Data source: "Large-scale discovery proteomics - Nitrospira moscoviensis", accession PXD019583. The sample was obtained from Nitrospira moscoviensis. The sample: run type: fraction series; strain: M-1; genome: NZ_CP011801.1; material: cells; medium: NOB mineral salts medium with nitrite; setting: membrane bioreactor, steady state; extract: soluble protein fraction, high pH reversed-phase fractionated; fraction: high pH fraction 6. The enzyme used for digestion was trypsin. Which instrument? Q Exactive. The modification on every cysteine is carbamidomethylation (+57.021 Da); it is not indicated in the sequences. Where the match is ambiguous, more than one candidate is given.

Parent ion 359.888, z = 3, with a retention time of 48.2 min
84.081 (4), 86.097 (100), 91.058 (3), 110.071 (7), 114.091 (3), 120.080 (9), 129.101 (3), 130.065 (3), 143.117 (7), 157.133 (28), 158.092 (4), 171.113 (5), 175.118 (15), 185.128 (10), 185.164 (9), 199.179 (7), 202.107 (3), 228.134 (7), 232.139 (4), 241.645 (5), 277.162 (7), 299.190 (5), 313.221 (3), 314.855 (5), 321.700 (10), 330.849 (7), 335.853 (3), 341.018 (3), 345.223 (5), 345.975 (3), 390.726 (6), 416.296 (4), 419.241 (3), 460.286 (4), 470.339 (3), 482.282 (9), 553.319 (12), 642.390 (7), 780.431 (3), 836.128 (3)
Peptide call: ALLGGIAHLGR
Certainty: high
Alternatives: none close
Mods: none
Chemical formula: C48H84N16O12
Calculated monoisotopic mass: 1076.6455 Da
Explained intensity: 68%
Bonds covered: 7 of 10
Species: Nitrospira moscoviensis
Labelled peaks:
| m/z | ion |
|---|---|
| 86.097 | Imm-L/I |
| 110.071 | Imm-H |
| 143.117 | internal LG-CO |
| 157.133 | a2 |
| 158.092 | y1-NH3 |
| 171.113 | internal LG |
| 175.118 | y1 |
| 185.128 | b2 |
| 228.134 | internal LGG |
| 232.139 | y2 |
| 241.645 | y4++ |
| 277.162 | y5++ |
| 345.223 | y3 |
| 390.726 | y8++ |
| 482.282 | y4 |
| 553.319 | y5 |